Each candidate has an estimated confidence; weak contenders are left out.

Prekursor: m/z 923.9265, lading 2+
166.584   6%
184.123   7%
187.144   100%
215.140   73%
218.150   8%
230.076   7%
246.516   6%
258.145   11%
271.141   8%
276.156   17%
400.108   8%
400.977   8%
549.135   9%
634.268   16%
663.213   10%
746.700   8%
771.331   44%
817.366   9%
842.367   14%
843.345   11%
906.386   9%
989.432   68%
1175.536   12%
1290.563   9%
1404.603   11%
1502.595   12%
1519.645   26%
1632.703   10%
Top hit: TLLDNDSVFAHNEDEK 99%
Error: +0.2 ppm
Share of listed intensity explained: 80%
Bonds covered: 10 of 15
Taxon: Trichoplusia ni
Matched peaks:
166.584   6% [?]
184.123   7% [?]
187.144   100% [a2]
215.140   73% [b2]
218.150   8% [?]
230.076   7% [internal DN]
246.516   6% [?]
258.145   11% [y2-H2O]
271.141   8% [?]
276.156   17% [y2]
400.108   8% [?]
400.977   8% [?]
549.135   9% [?]
634.268   16% [y5]
663.213   10% [?]
746.700   8% [?]
771.331   44% [y6]
817.366   9% [?]
842.367   14% [y7]
843.345   11% [?]
906.386   9% [?]
989.432   68% [y8]
1175.536   12% [y10]
1290.563   9% [y11]
1404.603   11% [y12]
1502.595   12% [y13-NH3]
1519.645   26% [y13]
1632.703   10% [y14]

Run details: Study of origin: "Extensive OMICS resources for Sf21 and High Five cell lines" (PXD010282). Species listed for the study: Spodoptera frugiperda and Trichoplusia ni. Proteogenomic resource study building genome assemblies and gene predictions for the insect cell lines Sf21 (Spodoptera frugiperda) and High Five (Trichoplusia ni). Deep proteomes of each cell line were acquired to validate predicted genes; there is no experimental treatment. Experimental condition: strain: High Five; material: cells; extract: tryptic peptides, high pH reversed-phase prefractionated; method: MaxQuant Andromeda peak list, HCD FTMS. Protein cleavage by trypsin. The software merged each recognised isotope cluster into one peak at charge 1.